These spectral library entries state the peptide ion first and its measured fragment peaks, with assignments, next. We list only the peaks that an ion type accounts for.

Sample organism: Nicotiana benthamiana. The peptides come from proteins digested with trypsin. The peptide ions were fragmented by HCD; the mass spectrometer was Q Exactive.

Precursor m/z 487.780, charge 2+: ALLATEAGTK
157.1335 999 a(2)
159.0757 64 int GT
185.1284 732 b(2)
199.1806 106 int LL-28
227.1746 60 int LL
248.1603 53 y(2)
298.2125 162 b(3)
305.1803 116 y(3)
376.2194 197 y(4)
386.7137 99 y(8)-18^2+
505.2596 114 y(5)
588.3029 77 y(6)-18
606.3088 516 y(6)
659.3304 135 y(7)-18
677.3461 929 y(7)
772.4197 123 y(8)-18
790.4300 936 y(8)
Chance of being right: 99%

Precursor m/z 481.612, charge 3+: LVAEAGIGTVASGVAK
159.0758 93 int GT
171.1127 160 int VA
173.0920 177 int AE-28
183.0762 64 int AE-18
185.1646 920 a(2)
200.1390 53 y(2)-18
201.0866 350 int AE
201.1238 100 y(2)-17
213.1593 333 b(2)
218.1495 279 y(2)
242.1492 57 int AGI
244.1290 47 int SGV
258.1085 49 int EAG
272.1242 128 int AEA
284.1963 96 b(3)
315.1659 117 int VASG
316.1919 48 y(7)^2+
329.1454 169 int AEAG
371.1913 71 int VAEA
374.2397 160 y(4)
386.2182 133 y(9)-18^2+
461.2711 437 y(5)
471.2737 63 y(11)-18^2+
506.7924 61 y(12)-18^2+
513.3058 96 a(6)
514.3007 60 y(6)-18
523.2853 55 b(6)-18
532.3084 999 y(6)
541.2977 189 b(6)
631.3767 415 y(7)
654.3798 59 b(7)
732.4272 103 y(8)
771.4354 475 y(9)-18
789.4456 375 y(9)
794.4435 74 b(9)-18
884.5170 81 y(10)-18
941.5411 168 y(11)-18
959.5427 53 y(11)
1012.5774 137 y(12)-18
1030.5857 42 y(12)
Chance of being right: 99%

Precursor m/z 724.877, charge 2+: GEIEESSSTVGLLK
159.0755 175 a(2)
187.0712 738 b(2)
201.1225 99 int TV
215.1394 345 int EI-28
231.0952 86 int EE-28
243.1329 461 int EI
259.0914 110 int EE
260.1959 187 y(2)
272.1603 163 a(3)
300.1545 384 b(3)
372.1765 136 int EIE
429.1951 158 b(4)
430.3017 375 y(4)
529.3686 115 y(5)
630.4189 110 y(6)
715.8719 80 precursor-18^2+
716.3657 119 precursor-17^2+
717.4573 302 y(7)
804.4841 457 y(8)
891.5153 958 y(9)
1002.5373 122 y(10)-18
1020.5581 999 y(10)
1131.5898 169 y(11)-18
1149.5986 845 y(11)
Chance of being right: 99%

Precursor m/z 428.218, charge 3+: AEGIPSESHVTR
158.0915 209 y(1)-17
173.0921 567 a(2)
175.1191 890 y(1)
201.0866 411 b(2)
258.1086 303 b(3)
276.1661 144 y(2)
375.2360 308 y(3)
408.2037 217 y(7)^2+
447.7228 163 y(8)-18^2+
456.7298 999 y(8)^2+
599.3236 262 y(5)
728.3623 140 y(6)
815.3967 460 y(7)
912.4517 264 y(8)
Chance of being right: 99%